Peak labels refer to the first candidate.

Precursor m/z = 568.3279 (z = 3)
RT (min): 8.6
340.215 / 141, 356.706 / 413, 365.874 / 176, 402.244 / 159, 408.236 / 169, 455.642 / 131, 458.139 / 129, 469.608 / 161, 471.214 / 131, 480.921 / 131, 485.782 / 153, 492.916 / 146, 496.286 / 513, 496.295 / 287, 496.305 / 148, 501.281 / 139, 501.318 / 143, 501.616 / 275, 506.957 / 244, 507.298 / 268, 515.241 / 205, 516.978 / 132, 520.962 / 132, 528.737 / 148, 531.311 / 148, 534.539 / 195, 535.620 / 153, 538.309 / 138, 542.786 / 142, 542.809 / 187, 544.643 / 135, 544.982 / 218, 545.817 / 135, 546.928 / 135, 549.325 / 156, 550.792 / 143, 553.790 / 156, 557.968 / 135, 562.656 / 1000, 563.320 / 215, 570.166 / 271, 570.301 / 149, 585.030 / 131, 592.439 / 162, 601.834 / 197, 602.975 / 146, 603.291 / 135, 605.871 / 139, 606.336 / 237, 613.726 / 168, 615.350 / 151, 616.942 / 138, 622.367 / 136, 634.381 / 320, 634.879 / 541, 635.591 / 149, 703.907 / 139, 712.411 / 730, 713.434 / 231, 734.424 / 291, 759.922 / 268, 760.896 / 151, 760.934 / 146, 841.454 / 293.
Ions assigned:
y4	402.244
y5	501.318
y6	615.350
y7	712.411
y7++	356.706
y8	841.454
y10++	549.325
y11++	605.871
y12++	634.381
y14++	759.922
y14+++	506.957
b6	606.336
b7	734.424
b9++	496.286
b11++	601.834
prec-NH3+++	562.656
internal PNVAR	538.309
Proposed peptides: {"ALNHGLKKEPNVARVG": 0.99}
Elemental formula: C74H127N25O21
Mass error: -1.2 ppm
Share of listed intensity explained: 40%
Bonds covered: 10 of 15
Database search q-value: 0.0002
Source protein: Sphingomyelin phosphodiesterase (Smpd1, Q04519)
Protein positions: 96-111
Species: Mus musculus
Measured neutral mass: 1701.962 Da

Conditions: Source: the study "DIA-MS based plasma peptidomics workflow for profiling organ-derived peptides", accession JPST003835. Biological source: Mus musculus. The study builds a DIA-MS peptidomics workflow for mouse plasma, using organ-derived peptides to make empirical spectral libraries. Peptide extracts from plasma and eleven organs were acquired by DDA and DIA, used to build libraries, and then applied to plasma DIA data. The samples were not digested with a protease. The instrument used was timsTOF HT.